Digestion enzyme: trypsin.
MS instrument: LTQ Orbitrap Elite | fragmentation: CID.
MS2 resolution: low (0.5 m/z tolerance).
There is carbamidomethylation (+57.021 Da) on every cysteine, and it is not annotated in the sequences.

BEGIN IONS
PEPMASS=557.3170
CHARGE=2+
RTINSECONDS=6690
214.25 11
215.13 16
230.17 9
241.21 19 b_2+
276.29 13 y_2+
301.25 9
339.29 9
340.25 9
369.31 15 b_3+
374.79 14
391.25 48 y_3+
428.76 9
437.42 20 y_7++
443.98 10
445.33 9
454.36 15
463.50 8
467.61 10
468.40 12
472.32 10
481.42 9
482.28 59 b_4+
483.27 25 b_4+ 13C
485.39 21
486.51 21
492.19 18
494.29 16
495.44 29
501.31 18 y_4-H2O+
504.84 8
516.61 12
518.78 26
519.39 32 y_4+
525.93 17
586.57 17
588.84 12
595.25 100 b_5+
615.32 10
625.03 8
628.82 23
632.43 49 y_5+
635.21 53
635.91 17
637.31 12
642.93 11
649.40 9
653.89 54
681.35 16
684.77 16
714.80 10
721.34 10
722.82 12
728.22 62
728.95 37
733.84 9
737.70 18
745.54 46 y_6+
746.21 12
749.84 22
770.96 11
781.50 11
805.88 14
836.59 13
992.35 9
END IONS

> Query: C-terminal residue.
It is arginine (R).

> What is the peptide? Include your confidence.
{"(fo)-IVQLIQDTR": "90%"}

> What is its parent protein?
Carboxypeptidase N catalytic chain (CPN1, P15169), residues 114 to 122.

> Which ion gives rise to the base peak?
The m/z 595.25 peak is b_5+, meaning the first 5 residues (IVQLI), charge 1+.

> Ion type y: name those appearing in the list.
y2, y3, y4, y5, y6 and y7.

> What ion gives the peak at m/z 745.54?
m/z 745.54 is assigned as y_6+, that is, the last 6 residues (LIQDTR), charge 1+.